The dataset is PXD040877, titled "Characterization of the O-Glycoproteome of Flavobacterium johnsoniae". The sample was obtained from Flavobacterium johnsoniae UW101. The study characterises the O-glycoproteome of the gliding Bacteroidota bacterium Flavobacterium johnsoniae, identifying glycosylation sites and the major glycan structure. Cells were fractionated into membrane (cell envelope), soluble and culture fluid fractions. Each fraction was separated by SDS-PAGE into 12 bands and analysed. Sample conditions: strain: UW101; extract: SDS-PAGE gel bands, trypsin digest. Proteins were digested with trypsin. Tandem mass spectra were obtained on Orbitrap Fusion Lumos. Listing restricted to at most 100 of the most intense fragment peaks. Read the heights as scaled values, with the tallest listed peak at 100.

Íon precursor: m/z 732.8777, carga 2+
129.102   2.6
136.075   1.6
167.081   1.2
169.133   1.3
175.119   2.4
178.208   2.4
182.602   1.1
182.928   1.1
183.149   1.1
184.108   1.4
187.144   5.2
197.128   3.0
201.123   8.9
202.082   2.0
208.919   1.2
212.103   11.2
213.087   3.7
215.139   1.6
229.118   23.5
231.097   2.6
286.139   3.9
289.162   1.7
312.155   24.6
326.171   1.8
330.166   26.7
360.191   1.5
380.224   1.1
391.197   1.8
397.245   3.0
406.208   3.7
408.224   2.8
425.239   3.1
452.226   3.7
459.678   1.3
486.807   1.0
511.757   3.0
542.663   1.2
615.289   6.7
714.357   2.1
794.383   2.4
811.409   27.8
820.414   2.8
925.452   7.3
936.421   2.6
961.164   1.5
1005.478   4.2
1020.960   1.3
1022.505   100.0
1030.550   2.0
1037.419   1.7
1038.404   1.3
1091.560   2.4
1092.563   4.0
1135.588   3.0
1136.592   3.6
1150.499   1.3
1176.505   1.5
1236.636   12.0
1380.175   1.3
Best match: VETLPNPVYYNR, 99%
Modifications: none
Monoisotopic mass: 1463.7409 Da
Mass error: -0.0 ppm
Explained intensity: 86%
Bonds covered: 10 of 11
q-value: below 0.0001
Taxon: Flavobacterium johnsoniae
Neutral mass: 1463.741 Da
Residues the ladder does not order: V1-E2
Ions assigned: 136.075 Imm-Y, 169.133 PV-28 internal, 175.119 y1, 184.108 PN-28 internal, 187.144 TL-28 internal, 197.128 PV internal, 201.123 a2, 212.103 PN internal, 213.087 ET-18 internal, 215.139 TL internal, 229.118 b2, 231.097 ET internal, 289.162 y2, 312.155 b3-18, 330.166 b3, 360.191 PVY internal, 406.208 y6^2, 408.224 PNPV internal, 425.239 b4-18, 452.226 y3, 511.757 y8^2, 615.289 y4, 714.357 y5, 794.383 y6-17, 811.409 y6, 925.452 y7, 1005.478 y8-17, 1022.505 y8, 1135.588 y9, 1136.592 y9 13C, 1236.636 y10